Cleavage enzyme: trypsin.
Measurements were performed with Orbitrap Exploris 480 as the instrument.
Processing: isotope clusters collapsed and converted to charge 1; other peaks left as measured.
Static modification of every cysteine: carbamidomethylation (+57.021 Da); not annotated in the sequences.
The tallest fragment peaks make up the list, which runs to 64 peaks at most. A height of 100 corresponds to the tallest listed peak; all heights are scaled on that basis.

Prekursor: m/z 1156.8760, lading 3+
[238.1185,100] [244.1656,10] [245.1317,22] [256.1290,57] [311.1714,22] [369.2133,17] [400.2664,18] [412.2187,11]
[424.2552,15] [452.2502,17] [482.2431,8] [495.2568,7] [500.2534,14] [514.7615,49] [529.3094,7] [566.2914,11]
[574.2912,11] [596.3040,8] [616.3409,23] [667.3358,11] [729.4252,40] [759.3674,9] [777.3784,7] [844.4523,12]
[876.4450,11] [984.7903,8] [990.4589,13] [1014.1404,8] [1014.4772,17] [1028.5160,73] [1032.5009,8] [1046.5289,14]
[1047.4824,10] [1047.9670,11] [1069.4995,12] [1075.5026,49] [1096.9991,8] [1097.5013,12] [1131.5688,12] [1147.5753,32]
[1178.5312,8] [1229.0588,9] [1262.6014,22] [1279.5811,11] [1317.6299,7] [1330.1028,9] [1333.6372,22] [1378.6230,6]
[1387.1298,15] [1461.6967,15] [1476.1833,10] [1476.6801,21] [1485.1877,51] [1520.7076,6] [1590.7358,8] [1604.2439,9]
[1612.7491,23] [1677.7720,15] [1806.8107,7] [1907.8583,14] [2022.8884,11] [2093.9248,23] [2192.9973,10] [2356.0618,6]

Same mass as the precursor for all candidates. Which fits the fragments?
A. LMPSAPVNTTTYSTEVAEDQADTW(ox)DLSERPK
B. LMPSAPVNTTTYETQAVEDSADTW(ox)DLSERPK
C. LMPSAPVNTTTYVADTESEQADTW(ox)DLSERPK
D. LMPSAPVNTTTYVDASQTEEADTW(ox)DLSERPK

The answer is LMPSAPVNTTTYVADTESEQADTW(ox)DLSERPK, option C.

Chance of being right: 90%
Assignments: 238.1185 is internal-PSA-H2O; 244.1656 is y2; 245.1317 is b2; 256.1290 is internal-PSA; 311.1714 is internal-PVN; 400.2664 is y3; 412.2187 is internal-PVNT; 452.2502 is internal-PSAPV; 482.2431 is b5-H2O; 500.2534 is b5; 514.7615 is y8-H2O 2+; 529.3094 is y4; 566.2914 is internal-PSAPVN; 574.2912 is y9 2+; 616.3409 is y5; 729.4252 is y6; 844.4523 is y7; 1028.5160 is y8-H2O; 1046.5289 is y8; 1075.5026 is y29 3+; 1096.9991 is y19 2+; 1097.5013 is y19 2+ 13C; 1147.5753 is y9; 1178.5312 is y20 2+; 1229.0588 is y21 2+; 1262.6014 is y10; 1279.5811 is y22 2+; 1330.1028 is y23 2+; 1333.6372 is y11; 1378.6230 is y24-NH3 2+; 1387.1298 is y24 2+; 1461.6967 is y12; 1476.1833 is y26-H2O 2+; 1476.6801 is y26-NH3 2+; 1485.1877 is y26 2+; 1520.7076 is y27 2+; 1590.7358 is y13; 1612.7491 is y29 2+; 1677.7720 is y14; 1806.8107 is y15; 1907.8583 is y16; 2022.8884 is y17; 2093.9248 is y18; 2192.9973 is y19; 2356.0618 is y20